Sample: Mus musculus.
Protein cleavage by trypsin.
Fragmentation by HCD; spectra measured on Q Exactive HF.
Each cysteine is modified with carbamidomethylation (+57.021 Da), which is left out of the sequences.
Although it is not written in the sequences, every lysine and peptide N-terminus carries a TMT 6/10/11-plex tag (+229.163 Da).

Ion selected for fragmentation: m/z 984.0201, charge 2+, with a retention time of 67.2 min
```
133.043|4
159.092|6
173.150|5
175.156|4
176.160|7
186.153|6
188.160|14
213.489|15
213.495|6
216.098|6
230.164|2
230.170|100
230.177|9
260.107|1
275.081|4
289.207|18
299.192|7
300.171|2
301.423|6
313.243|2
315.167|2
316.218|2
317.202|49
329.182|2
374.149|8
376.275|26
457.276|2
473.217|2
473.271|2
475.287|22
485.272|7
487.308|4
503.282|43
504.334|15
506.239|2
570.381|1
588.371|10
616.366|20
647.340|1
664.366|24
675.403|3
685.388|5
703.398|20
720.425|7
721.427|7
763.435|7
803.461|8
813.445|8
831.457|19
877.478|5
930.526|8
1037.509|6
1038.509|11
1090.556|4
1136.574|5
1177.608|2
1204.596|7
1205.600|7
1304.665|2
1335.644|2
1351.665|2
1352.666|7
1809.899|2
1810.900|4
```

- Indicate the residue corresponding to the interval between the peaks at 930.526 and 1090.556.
  They sit 160.030 apart, and that matches cysteine (C) with carbamidomethylation (residue mass 160.031).

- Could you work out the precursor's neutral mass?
  By the relation M = (m/z − 1.00728) × 2, M is 1966.026 Da.

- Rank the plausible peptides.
  SWLSQVCNVCQK
Chance of being right: 99%
Runners-up: none in contention

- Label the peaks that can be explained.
  C(cam) immonium at 133.043; W immonium at 159.092; internal-SQ at 216.098; intact tag at 230.170; internal-VC at 260.107; internal-CN at 275.081; a(1) at 289.207; internal-WL at 300.171; internal-SQV at 315.167; b(1) at 317.202; internal-LSQ at 329.182; internal-VCN at 374.149; y(1) at 376.275; internal-VCNV at 473.217; a(2) at 475.287; b(2)-H2O at 485.272; y(2)-NH3 at 487.308; b(2) at 503.282; y(2) at 504.334; a(3) at 588.371; b(3) at 616.366; y(3)-NH3 at 647.340; y(3) at 664.366; a(4) at 675.403; b(4)-H2O at 685.388; b(4) at 703.398; y(4) at 763.435; a(5) at 803.461; b(5)-H2O at 813.445; b(5) at 831.457; y(5) at 877.478; b(6) at 930.526; y(6) at 1037.509; b(7) at 1090.556; y(7) at 1136.574; b(8) at 1204.596; b(8) 13C at 1205.600; y(9) at 1351.665